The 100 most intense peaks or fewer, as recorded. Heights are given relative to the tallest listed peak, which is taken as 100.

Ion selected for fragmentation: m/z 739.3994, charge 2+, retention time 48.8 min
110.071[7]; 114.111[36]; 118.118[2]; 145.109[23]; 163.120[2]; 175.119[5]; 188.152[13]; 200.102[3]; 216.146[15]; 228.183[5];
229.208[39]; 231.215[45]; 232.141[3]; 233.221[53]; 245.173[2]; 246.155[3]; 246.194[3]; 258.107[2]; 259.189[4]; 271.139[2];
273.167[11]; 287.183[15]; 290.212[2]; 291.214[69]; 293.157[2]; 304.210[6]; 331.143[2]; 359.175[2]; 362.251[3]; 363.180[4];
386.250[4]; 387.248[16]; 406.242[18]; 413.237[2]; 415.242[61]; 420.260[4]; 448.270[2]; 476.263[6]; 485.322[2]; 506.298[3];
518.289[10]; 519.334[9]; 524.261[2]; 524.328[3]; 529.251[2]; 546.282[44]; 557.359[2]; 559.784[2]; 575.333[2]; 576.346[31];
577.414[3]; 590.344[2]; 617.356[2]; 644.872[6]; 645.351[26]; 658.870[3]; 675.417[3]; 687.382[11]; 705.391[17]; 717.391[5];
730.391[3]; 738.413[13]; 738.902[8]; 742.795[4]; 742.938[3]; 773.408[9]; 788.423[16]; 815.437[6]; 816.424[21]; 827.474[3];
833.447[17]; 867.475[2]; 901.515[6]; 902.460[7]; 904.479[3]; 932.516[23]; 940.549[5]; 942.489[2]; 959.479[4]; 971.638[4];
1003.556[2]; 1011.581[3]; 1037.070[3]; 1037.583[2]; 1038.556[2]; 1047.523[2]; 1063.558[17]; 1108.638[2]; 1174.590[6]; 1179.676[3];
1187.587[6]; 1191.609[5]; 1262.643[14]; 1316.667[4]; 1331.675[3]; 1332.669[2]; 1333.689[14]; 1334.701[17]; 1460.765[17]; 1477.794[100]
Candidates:
* [iTRAQ4plex]-AAQMVQEGLDK[iTRAQ4plex] | 0.99
Calculated monoisotopic mass: 1476.7850 Da
Error: -0.5 ppm
Intensity explained: 62%
Bonds covered: 10 of 10
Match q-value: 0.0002
Order not shown by the fragments: none
Interpreted peaks: 291.214 = y(1); 406.242 = y(2); 576.346 = y(4); 705.391 = y(5); 833.447 = y(6); 932.516 = y(7); 1063.558 = y(8); 1191.609 = y(9); 1262.643 = y(10); 216.146 = b(1); 287.183 = b(2); 415.242 = b(3); 546.282 = b(4); 645.351 = b(5); 773.408 = b(6); 902.460 = b(7); 959.479 = b(8); 1187.587 = b(10); 687.382 = y(5)-H2O; 815.437 = y(6)-H2O; 816.424 = y(6)-NH3; 1174.590 = y(9)-NH3; 529.251 = b(4)-NH3; 188.152 = a(1); 259.189 = a(2); 387.248 = a(3); 518.289 = a(4); 617.356 = a(5); 730.391 = prec-H2O(2+); 1477.794 = prec; 200.102 = int. AQ; 258.107 = int. QE; 331.143 = int. AQM; 359.175 = int. QMV; 145.109 = whole tag; 114.111 = tag reporter

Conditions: Material from Neisseria gonorrhoeae was analysed. The study compares the whole-cell proteomes of three extended-spectrum cephalosporin-resistant Neisseria gonorrhoeae clinical isolates with the susceptible reference strain ATCC 49226 to explore resistance mechanisms. All four strains were labelled with iTRAQ 4plex, mixed, and fractionated by high-pH reversed-phase chromatography before low-pH nano-LC-MS/MS. The proteins were cleaved with trypsin. The measurements were made on Q Exactive.